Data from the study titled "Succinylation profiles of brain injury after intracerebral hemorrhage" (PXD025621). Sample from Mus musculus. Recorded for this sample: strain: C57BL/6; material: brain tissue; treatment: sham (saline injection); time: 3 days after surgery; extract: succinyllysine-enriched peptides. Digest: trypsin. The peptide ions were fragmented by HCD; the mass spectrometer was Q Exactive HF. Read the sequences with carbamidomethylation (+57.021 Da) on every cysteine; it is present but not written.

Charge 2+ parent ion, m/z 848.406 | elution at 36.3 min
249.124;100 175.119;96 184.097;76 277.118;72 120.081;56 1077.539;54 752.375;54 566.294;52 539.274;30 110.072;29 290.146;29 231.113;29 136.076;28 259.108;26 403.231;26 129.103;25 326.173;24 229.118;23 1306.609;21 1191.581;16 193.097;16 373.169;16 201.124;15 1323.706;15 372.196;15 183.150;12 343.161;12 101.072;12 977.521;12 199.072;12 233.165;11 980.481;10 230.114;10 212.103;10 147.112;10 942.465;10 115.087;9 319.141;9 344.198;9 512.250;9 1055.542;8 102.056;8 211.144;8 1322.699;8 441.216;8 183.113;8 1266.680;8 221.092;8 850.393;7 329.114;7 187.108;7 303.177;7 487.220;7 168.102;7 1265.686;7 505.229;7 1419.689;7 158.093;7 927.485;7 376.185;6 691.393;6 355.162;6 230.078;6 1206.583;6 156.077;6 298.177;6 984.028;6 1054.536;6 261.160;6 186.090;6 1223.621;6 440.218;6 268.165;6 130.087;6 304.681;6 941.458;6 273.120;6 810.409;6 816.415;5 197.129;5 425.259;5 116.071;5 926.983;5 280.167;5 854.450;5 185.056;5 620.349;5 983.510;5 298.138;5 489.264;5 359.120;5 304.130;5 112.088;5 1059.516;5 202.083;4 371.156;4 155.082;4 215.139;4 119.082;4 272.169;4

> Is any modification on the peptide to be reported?
Yes. Mods: succinylation on K7.

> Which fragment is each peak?
175.119 (y1 +R) | 290.146 (y2 +D) | 403.231 (y3 +I) | 566.294 (y4 +Y) | 752.375 (y5 +W) | 980.481 (y6 +K[Succinyl]) | 1077.539 (y7 +P) | 539.274 (y7 2+) | 1191.581 (y8 +N) | 1306.609 (y9 +D) | 1419.689 (y10 +I) | 277.118 (b2 +EF) | 505.229 (b4 +ID) | 158.093 (y1-NH3) | 273.120 (y2-NH3) | 259.108 (b2-H2O) | 372.196 (b3-H2O) | 487.220 (b4-H2O) | 102.056 (a1) | 249.124 (a2) | 201.124 (int ID-CO) | 202.083 (int DN-CO) | 212.103 (int NP) | 229.118 (int ID) | 230.078 (int DN) | 233.165 (int FI-CO) | 261.160 (int FI) | 298.177 (int PK[Succinyl]-CO) | 326.173 (int PK[Succinyl]) | 343.161 (int IDN) | 376.185 (int FID) | 440.218 (int NPK[Succinyl]) | 512.250 (int PK[Succinyl]W) | 112.088 (R-NH3 immonium) | 120.081 (F immonium) | 136.076 (Y immonium)

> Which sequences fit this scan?
EFIDNPK[Succinyl]WYIDR [99%]

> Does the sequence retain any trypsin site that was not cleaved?
No.

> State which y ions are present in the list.
y1, y2, y3, y4, y5, y6, y7, y8, y9 and y10.

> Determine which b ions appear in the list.
b2 and b4.

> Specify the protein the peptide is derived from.
Mitochondrial chaperone BCS1 (Bcs1l, Q9CZP5), residues 207 to 218.